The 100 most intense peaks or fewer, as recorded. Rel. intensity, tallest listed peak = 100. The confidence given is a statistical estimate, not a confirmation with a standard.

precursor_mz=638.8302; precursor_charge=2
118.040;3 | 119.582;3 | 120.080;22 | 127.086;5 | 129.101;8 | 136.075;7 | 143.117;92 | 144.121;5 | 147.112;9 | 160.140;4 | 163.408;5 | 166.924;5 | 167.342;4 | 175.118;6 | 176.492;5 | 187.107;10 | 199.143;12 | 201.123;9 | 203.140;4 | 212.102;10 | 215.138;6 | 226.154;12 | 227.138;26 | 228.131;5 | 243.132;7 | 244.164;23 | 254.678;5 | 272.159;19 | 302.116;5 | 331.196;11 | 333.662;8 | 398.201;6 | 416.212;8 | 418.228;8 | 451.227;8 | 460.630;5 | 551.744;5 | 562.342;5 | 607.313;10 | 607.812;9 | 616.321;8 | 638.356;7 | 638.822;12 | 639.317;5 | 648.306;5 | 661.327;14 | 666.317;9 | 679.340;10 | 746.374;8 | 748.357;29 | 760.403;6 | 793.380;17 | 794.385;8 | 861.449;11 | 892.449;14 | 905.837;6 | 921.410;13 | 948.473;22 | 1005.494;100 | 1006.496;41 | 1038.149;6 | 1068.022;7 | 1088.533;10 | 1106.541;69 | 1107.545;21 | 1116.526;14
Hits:
* [Carbamidomethyl]-LTGSLSGWSSPK | 80%
* something else | 20%
Interpreted peaks: 129.10 -> y1-H2O, 143.12 -> a1, 144.12 -> a1 13C, 147.11 -> y1, 201.12 -> SL internal, 226.15 -> y2-H2O, 227.14 -> y2-NH3, 244.16 -> y2, 272.16 -> b2, 331.20 -> y3, 398.20 -> b4-H2O, 416.21 -> b4, 418.23 -> y4, 616.32 -> b6, 661.33 -> y6, 748.36 -> y7, 861.45 -> y8, 948.47 -> y9, 1005.49 -> y10, 1006.50 -> y10 13C, 1088.53 -> y11-H2O, 1106.54 -> y11, 1107.55 -> y11 13C

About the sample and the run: The sample derives from Homo sapiens. The peptides come from proteins digested with trypsin. The peptide ions were fragmented by HCD; the mass spectrometer was Orbitrap Fusion Lumos.